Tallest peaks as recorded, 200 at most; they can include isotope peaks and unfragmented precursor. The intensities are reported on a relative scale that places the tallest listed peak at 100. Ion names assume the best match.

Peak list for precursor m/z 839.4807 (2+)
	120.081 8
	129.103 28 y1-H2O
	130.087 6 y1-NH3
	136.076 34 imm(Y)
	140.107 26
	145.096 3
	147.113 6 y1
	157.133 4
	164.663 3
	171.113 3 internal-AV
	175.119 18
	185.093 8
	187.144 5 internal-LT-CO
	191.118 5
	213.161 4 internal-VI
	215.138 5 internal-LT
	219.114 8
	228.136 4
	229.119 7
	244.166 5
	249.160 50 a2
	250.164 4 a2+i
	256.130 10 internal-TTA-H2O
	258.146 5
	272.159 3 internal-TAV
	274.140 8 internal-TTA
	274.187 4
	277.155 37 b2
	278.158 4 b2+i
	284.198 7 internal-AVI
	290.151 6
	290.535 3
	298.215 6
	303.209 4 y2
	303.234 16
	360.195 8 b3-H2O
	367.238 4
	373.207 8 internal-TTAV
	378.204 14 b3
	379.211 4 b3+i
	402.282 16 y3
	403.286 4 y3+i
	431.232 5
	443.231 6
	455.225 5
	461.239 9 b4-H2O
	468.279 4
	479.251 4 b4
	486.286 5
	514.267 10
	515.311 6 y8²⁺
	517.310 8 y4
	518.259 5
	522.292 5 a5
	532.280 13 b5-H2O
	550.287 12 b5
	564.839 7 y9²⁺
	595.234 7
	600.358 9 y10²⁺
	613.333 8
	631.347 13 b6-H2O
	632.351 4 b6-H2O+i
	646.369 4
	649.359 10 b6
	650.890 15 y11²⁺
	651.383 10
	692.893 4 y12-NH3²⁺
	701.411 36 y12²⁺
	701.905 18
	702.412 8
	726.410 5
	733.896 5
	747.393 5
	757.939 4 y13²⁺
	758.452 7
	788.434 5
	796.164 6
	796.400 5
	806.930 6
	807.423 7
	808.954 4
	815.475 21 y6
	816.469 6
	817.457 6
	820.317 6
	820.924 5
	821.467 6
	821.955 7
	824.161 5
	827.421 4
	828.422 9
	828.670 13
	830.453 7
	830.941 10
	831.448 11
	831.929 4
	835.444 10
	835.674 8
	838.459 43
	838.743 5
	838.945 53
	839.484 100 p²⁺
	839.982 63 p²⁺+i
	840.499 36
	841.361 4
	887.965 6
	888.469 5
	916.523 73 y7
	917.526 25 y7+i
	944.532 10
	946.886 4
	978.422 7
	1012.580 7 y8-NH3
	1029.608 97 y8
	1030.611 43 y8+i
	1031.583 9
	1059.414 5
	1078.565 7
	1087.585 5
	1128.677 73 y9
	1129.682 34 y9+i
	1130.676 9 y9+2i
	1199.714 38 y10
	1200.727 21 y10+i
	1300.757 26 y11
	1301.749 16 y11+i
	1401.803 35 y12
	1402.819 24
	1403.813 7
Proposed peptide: YLTTAVITNK(+56.03)DVRK
Assignment confidence: 0.90
Elemental formula: C75H128N20O23
Calculated mass: 1676.9461 Da
Error: +0.4 ppm
Explained intensity: 64%
Backbone bonds with an ion: 12 of 13
Species: Homo sapiens
Neutral mass: 1676.947 Da
Order not fixed by the main ion series: N9-K10

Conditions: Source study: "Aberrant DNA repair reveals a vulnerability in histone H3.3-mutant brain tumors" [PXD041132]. Biological source: Homo sapiens. Sample details: strain: U2OS; material: cells (histone gel bands from total extract). Digestion of the proteins employed trypsin. Precursors were fragmented using HCD; instrument: Q Exactive HF.